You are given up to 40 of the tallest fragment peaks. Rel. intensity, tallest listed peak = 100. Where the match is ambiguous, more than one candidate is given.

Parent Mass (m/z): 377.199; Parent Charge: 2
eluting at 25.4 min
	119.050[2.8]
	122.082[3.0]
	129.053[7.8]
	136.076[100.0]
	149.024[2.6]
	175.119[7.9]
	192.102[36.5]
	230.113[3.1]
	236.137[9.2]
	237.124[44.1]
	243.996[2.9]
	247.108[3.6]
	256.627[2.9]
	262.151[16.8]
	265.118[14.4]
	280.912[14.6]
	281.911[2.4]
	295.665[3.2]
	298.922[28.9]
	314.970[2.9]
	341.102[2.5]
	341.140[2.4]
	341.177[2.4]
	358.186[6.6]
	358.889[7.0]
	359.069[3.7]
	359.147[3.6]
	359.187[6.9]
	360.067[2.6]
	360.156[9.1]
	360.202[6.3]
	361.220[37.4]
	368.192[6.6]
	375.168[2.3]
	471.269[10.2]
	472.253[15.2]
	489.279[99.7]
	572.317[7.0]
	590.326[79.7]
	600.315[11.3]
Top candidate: YTQVSR
Probability: 0.99
Close rivals: n/a
PTMs: none | Monoisotopic mass: 752.3817 Da | Matched intensity: 73% | Backbone bonds with an ion: 5 of 5 | Protein match: Glycerophosphodiester phosphodiesterase domain-containing protein 5 (GDPD5, Q8WTR4) | Position in protein: 433-438
Peak annotations: 175.12 is y1, 262.15 is y2, 361.22 is y3, 489.28 is y4, 590.33 is y5, 295.67 is y5²⁺, 265.12 is b2, 471.27 is y4-H2O, 472.25 is y4-NH3, 236.14 is y4-H2O²⁺, 572.32 is y5-H2O, 247.11 is b2-H2O, 375.17 is b3-H2O, 237.12 is a2, 368.19 is precursor-H2O²⁺, 230.11 is int(TQ), 136.08 is Y immonium

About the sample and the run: Organism of origin: Homo sapiens. Protease: trypsin. These are HCD spectra.